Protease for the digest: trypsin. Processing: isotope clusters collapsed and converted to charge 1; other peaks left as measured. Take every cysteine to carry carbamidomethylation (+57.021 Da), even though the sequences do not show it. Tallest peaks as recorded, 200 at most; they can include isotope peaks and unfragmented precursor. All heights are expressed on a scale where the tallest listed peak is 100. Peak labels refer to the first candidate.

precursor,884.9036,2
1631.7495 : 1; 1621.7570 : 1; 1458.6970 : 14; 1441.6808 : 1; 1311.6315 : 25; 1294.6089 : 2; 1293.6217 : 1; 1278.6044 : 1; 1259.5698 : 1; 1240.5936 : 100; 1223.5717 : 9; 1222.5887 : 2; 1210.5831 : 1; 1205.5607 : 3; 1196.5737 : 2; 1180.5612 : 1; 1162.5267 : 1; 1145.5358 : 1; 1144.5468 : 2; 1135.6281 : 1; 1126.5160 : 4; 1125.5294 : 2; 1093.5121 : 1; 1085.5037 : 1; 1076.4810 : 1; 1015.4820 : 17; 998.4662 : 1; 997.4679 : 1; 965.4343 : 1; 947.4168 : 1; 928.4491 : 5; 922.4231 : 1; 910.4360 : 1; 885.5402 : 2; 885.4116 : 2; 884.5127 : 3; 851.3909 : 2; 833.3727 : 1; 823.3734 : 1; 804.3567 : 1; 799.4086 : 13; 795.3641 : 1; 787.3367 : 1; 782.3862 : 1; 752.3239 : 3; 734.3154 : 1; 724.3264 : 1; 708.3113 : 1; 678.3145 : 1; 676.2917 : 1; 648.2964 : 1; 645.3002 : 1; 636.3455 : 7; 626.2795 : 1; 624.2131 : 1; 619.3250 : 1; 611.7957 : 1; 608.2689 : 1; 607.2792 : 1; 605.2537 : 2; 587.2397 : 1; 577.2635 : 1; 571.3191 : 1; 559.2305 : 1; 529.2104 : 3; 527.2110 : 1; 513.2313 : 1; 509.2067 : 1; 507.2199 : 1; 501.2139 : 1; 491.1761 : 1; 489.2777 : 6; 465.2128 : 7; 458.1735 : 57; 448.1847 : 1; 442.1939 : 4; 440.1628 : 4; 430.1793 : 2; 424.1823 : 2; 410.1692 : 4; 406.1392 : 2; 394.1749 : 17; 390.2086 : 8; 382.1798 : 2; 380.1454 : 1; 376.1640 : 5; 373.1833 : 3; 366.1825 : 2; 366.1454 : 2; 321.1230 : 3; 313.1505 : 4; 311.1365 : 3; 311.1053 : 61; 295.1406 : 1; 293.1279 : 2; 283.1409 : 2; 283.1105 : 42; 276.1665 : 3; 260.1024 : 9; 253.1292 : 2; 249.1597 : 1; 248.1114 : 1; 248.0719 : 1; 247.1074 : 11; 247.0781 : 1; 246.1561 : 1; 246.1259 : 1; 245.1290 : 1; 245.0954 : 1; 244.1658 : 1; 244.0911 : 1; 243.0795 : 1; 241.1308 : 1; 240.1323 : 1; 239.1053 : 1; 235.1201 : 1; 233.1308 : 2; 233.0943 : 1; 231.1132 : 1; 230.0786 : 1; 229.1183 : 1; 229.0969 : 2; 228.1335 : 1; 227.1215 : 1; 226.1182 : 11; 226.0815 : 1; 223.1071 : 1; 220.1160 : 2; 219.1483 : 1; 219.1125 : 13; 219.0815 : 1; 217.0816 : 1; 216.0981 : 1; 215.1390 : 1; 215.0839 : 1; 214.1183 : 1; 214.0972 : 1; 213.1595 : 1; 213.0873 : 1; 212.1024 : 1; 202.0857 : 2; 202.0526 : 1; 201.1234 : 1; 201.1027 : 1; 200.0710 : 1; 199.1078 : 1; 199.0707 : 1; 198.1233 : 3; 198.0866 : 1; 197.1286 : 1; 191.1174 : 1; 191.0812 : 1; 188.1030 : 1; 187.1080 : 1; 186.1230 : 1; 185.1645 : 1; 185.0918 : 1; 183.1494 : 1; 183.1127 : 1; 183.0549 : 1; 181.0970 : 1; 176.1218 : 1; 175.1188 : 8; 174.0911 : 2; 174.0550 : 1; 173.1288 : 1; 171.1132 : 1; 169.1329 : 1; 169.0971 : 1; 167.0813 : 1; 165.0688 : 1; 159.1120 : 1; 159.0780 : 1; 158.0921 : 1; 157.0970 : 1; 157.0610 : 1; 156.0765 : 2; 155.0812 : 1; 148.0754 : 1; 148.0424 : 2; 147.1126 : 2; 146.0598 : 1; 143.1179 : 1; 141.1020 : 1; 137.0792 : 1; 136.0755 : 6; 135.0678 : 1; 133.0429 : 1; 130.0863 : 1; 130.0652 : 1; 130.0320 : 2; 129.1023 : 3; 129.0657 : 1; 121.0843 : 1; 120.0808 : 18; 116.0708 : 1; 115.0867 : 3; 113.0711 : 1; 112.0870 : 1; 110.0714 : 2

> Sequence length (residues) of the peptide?
Peptide length = 14 residues.

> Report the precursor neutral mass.
Evaluating 2 × (m/z − 1.00728) gives 1767.793 Da.

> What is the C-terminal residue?
R, arginine.

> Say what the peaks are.
112.09 -> immonium R-NH3, 120.08 -> immonium F, 121.08 -> immonium F 13C, 136.08 -> immonium Y, 137.08 -> immonium Y 13C, 141.10 -> internal-AP-CO, 158.09 -> y1-NH3, 169.10 -> internal-AP, 175.12 -> y1, 176.12 -> y1 13C, 186.12 -> internal-VN-CO, 188.10 -> internal-QS-CO, 191.12 -> internal-FA-CO, 198.09 -> internal-QS-H2O, 198.12 -> internal-PQ-CO, 199.07 -> internal-SE-H2O, 214.12 -> internal-VN, 216.10 -> internal-QS, 217.08 -> internal-SE, 219.11 -> internal-FA, 220.12 -> internal-FA 13C, 226.12 -> internal-PQ, 227.12 -> internal-PQ 13C, 247.11 -> b2-CH4SO, 248.11 -> b2-CH4SO 13C, 276.17 -> y2, 283.11 -> a2, 283.14 -> internal-YF-CO, 295.14 -> internal-PQS-H2O, 311.11 -> b2, 311.14 -> internal-YF, 313.15 -> internal-PQS, 373.18 -> y3-NH3, 380.15 -> internal-SEY, 390.21 -> y3, 394.17 -> b3-CH4SO, 430.18 -> a3, 440.16 -> b3-H2O, 442.19 -> internal-PQSE, 458.17 -> b3, 465.21 -> b4-CH4SO, 489.28 -> y4, 501.21 -> a4, 527.21 -> internal-SEYF, 529.21 -> b4, 605.25 -> internal-PQSEY, 611.80 -> y10-H2O^2, 619.33 -> y5-NH3, 636.35 -> y5, 752.32 -> internal-PQSEYF, 782.39 -> y6-NH3, 799.41 -> y6, 910.44 -> y7-H2O, 928.45 -> y7, 997.47 -> y8-H2O, 1015.48 -> y8, 1125.53 -> y9-H2O, 1126.52 -> y9-NH3, 1222.59 -> y10-H2O, 1223.57 -> y10-NH3, 1240.59 -> y10, 1293.62 -> y11-H2O, 1294.61 -> y11-NH3, 1311.63 -> y11, 1441.68 -> y12-NH3, 1458.70 -> y12, 1621.76 -> y13

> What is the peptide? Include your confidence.
1. M(+15.99)YFAPQSEYFVNTR - near certain

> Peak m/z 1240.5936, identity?
What appears at m/z 1240.5936 is y10, namely the last 10 residues (PQSEYFVNTR), charge 1+.

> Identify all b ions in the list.
b2, b3 and b4.